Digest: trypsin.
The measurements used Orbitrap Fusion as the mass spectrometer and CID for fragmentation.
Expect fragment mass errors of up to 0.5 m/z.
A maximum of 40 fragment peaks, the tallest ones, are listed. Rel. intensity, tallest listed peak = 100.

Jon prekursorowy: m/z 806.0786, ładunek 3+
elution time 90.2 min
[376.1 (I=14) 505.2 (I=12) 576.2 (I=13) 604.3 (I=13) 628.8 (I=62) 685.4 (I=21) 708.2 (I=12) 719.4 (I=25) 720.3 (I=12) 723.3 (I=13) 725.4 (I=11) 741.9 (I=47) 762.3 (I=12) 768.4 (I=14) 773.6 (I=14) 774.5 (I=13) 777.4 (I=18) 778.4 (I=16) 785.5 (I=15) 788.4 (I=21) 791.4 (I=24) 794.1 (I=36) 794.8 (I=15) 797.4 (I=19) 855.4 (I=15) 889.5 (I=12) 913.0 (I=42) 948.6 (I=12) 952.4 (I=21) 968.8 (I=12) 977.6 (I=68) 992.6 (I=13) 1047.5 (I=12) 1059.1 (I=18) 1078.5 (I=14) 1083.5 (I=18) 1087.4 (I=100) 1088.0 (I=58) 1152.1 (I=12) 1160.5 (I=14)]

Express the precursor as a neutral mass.
With 1.00728 as the proton mass, (m/z − 1.00728) × 3 = 2415.214 Da.

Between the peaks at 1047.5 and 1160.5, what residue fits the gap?
The interval measures 113.0 and matches leucine or isoleucine (L/I), residue mass 113.1.

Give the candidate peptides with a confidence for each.
- IEGYEDQVLITEHGDLGNGK[+229.1629]	99%

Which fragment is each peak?
y1 = 376.1, y4 = 604.3, y7 = 889.5, y10^2 = 628.8, y11^2 = 685.4, y12^2 = 741.9, y13^2 = 791.4, y14^2 = 855.4, y15^2 = 913.0, y16^2 = 977.6, y17^2 = 1059.1, y18^2 = 1087.4, y19^2 = 1152.1, b9 = 1047.5, b10 = 1160.5, b18^2 = 992.6